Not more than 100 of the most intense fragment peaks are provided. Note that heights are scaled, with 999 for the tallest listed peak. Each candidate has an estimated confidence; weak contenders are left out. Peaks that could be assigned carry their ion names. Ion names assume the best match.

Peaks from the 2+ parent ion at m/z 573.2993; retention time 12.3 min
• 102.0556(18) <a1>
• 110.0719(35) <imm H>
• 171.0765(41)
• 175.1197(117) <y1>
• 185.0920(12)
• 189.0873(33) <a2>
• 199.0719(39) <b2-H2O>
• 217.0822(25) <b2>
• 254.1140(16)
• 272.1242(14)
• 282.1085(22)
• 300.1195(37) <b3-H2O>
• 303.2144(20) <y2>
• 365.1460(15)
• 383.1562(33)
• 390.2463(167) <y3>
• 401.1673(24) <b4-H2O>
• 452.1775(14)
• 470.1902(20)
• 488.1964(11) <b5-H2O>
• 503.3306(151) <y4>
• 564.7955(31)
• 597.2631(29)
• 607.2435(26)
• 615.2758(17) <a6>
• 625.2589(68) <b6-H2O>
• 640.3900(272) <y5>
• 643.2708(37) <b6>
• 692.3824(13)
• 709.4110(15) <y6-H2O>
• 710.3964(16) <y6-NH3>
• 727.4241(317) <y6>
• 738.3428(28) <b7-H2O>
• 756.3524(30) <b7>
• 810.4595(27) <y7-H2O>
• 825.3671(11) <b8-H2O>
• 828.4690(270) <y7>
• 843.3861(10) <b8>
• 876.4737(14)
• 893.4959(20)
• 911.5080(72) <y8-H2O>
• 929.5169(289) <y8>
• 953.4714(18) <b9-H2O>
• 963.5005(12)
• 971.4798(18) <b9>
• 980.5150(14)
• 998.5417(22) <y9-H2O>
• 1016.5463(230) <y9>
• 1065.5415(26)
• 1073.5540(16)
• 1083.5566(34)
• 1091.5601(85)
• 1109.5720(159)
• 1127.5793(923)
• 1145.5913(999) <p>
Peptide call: ESTTSHISKR
Estimated probability: 99%
Mods: none | Share of listed intensity explained: 68% | Cleavages seen: 9 of 9 | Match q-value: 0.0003 | Protein's organism: Homo sapiens | Observed mass: 1144.584 Da | Residues the ladder does not order: none

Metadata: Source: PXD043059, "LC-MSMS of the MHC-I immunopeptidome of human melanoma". Organism of origin: Homo sapiens. Recorded for this sample: extract: MHC class I immunoprecipitated peptides. Which protease was used? None; the peptides were measured undigested. Tandem mass spectra were obtained on orbitrap.